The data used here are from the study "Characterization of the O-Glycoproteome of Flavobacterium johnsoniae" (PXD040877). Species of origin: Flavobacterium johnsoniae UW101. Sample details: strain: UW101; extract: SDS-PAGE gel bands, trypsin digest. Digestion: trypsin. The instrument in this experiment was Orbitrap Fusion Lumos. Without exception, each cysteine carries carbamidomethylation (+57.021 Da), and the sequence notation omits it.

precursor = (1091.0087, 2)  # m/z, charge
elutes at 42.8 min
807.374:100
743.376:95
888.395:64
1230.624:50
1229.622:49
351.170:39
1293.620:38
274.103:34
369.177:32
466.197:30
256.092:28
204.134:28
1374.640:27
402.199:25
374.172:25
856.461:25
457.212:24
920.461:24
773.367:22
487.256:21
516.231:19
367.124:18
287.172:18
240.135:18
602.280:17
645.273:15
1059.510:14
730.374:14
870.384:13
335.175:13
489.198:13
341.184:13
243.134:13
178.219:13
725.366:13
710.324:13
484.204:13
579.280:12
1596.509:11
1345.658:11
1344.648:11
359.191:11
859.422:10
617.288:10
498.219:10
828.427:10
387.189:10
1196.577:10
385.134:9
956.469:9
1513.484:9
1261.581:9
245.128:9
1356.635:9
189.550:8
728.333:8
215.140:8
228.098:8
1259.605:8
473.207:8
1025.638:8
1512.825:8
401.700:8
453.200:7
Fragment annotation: y2 +GK = 204.13; y3 +M(+15.99) = 351.17; y4 +D = 466.20; y5 +I = 579.28; y6 +M = 710.32; y7 +P = 807.37; y8 +L = 920.46; y10 +FE = 1196.58; y11 +P = 1293.62; b3 +N(+0.98)GT = 274.10; b4 +L = 387.19; b5 +E = 516.23; b6 +E = 645.27; b7 +K = 773.37; b8 +D = 888.40; b12 = 1374.64; y3-CH4SO = 287.17; y4-CH4SO = 402.20; y7-CH4SO = 743.38; y8-CH4SO = 856.46; y11-CH4SO = 1229.62; y12-CH4SO = 1344.65; b3-H2O = 256.09; b4-H2O = 369.18; b5-H2O = 498.22; b8-H2O = 870.38; b12-H2O = 1356.64; a4 = 359.19; int. TL = 215.14; int. LE = 243.13; int. PF = 245.13; int. KDP = 341.18; int. PFE = 374.17; int. PMID = 457.21; int. PFEL = 487.26; int. DPFE = 489.20; y11-CH4SO isotope = 1230.62; y12-CH4SO isotope = 1345.66
Rank 1: N(+0.98)GTLEEKDPFELPMIDM(+15.99)GK (very high)
Modified residues: deamidation on N1 and oxidation on M17; Formula: C94H149N21O34S2; Share of listed intensity explained: 78%; Backbone bonds with an ion: 14 of 18; Source protein: Uncharacterized protein (Fjoh_2068, A5FI74); Location: 174-192